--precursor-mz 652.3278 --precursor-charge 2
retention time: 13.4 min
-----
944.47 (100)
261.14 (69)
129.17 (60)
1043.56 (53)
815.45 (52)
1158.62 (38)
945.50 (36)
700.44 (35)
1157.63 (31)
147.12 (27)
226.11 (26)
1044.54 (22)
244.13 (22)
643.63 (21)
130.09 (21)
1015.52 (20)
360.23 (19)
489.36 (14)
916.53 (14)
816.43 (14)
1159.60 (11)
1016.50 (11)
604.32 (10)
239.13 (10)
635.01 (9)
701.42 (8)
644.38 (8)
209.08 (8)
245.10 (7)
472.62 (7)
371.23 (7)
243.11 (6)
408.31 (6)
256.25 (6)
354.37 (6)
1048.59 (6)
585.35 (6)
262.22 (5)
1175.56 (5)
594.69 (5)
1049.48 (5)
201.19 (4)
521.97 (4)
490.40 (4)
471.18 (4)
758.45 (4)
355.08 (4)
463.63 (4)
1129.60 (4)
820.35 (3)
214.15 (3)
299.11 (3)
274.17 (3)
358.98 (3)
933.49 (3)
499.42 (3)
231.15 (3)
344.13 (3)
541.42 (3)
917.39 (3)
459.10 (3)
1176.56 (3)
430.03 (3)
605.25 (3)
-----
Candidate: VRDLTDDEVNK, probability 99%
Monoisotopic mass: 1302.6416 Da
Matched intensity: 74%
Bond coverage: 9 of 10
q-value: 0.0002
Species: Ruminiclostridium cellulolyticum
Observed mass: 1302.641 Da
Order taken from the database: V1-R2
Peak identities:
147.12	y1
261.14	y2
360.23	y3
489.36	y4
604.32	y5
820.35	y7
933.49	y8
1048.59	y9
256.25	b2
371.23	b3
585.35	b5
700.44	b6
815.45	b7
944.47	b8
1043.56	b9
1157.63	b10
129.17	y1-H2O
243.11	y2-H2O
244.13	y2-NH3
239.13	b2-NH3
1015.52	a9
1129.60	a10
916.53	y8-NH3 or a8
643.63	p-H2O^2
490.40	y4 isotope
605.25	y5 isotope
701.42	b6 isotope
816.43	b7 isotope
945.50	b8 isotope
1044.54	b9 isotope

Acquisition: A four-species synthetic wetland community (cellulolytic fermenter, sulfate reducer, hydrogenotrophic and acetoclastic methanogens) was grown on cellulose for 7 days, with or without daily sulfate addition, to study cross-feeding and the response to sulfate intrusion. Sample conditions: organism: Ruminiclostridium cellulolyticum + Desulfovibrio vulgaris + Methanospirillum hungatei + Methanosaeta concilii; strain: H10 + Hildenborough + JF-1 + GP6; material: cells (quad-culture cell pellet); medium: modified VM medium with 10 g/L cellulose. For digestion, trypsin was used. MS instrument: LTQ Orbitrap Elite | fragmentation: HCD. The fragment scans are low resolution (about ±0.5 m/z).